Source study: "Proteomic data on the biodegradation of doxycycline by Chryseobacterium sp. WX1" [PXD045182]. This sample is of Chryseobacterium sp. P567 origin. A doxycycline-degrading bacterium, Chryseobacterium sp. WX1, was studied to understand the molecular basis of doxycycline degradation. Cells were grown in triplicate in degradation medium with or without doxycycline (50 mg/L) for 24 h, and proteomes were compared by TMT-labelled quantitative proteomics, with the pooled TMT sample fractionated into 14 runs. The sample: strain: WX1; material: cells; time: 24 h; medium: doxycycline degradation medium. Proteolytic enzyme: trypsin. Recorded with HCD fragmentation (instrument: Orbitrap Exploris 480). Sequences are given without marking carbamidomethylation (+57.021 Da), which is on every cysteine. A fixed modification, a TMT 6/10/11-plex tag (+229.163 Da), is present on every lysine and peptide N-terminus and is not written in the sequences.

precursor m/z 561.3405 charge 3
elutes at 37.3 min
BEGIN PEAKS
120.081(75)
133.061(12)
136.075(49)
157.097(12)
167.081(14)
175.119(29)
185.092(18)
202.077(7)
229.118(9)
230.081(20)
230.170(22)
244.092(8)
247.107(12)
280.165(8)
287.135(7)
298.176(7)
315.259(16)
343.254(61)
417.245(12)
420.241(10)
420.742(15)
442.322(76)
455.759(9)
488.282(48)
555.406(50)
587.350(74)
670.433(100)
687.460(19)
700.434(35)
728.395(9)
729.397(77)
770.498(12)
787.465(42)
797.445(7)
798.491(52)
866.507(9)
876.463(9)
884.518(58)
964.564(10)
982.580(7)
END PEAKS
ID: IVIDQPSIVAIER
Confidence in the match: 0.99
Mods: only the fixed ones | Molecular formula: C73[13C]4H133N18[15N]O22 | Calculated mass: 1680.9977 Da | Share of listed intensity explained: 71% | Backbone bonds with an ion: 11 of 12 | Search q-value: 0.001
Identified fragments: y1 (175.12), y3 (417.25), y4 (488.28), y5 (587.35), y6 (700.43), y7 (787.47), y8 (884.52), b1 (343.25), b2 (442.32), b3 (555.41), b4 (670.43), b5 (798.49), b7 (982.58), y2-NH3 (287.14), y8-H2O (866.51), b7-H2O (964.56), a1 (315.26), a5 (770.50), internal-PS-CO (157.10), internal-PS-H2O (167.08), internal-PS (185.09), internal-ID (229.12), internal-DQ (244.09), internal-PSI-H2O (280.17), internal-PSI (298.18), intact tag (230.17)